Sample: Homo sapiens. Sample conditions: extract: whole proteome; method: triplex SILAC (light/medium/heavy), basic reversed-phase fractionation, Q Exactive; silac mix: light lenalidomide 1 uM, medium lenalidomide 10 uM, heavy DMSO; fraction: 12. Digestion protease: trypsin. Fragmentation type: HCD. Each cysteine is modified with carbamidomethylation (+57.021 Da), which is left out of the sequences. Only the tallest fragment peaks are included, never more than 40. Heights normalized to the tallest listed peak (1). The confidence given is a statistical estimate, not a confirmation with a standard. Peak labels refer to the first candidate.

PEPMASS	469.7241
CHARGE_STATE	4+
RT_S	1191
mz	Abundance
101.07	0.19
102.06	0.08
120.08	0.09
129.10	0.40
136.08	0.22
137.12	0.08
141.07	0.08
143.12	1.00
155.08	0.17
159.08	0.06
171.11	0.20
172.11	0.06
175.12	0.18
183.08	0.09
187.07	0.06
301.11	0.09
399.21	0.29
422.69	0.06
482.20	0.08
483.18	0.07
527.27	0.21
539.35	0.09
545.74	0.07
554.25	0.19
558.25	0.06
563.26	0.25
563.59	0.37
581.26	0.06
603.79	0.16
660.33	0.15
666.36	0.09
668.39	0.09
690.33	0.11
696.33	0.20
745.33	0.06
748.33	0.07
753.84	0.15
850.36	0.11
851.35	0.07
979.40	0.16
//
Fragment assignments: 175.12: y1 +R; 399.21: y3 +SH; 527.27: y4 +Q; 690.33: y5 +Y; 850.36: y6 +C; 979.40: y7 +E; 554.25: y8^2 +K; 603.79: y9^2 +V; 696.33: y11^2 +GQ; 753.84: y12^2 +D; 171.11: b2 +AV; 545.74: y8-NH3^2; 745.33: y12-NH3^2; 143.12: a2; 159.08: int(AD-CO); 187.07: int(AD); 301.11: int(DGQ); 101.07: immonium Q; 102.06: immonium E; 136.08: immonium Y
Likeliest peptide: AVQADGQVKECYQSHR
Certainty: secure, 99%
Chemical formula: C77H122N26O27S; Monoisotopic mass: 1874.8693 Da; Precursor mass error: -1.1 ppm; Matched intensity: 60%; Protein match: Programmed cell death 6-interacting protein (PDCD6IP, Q8WUM4); Measured neutral mass: 1874.867 Da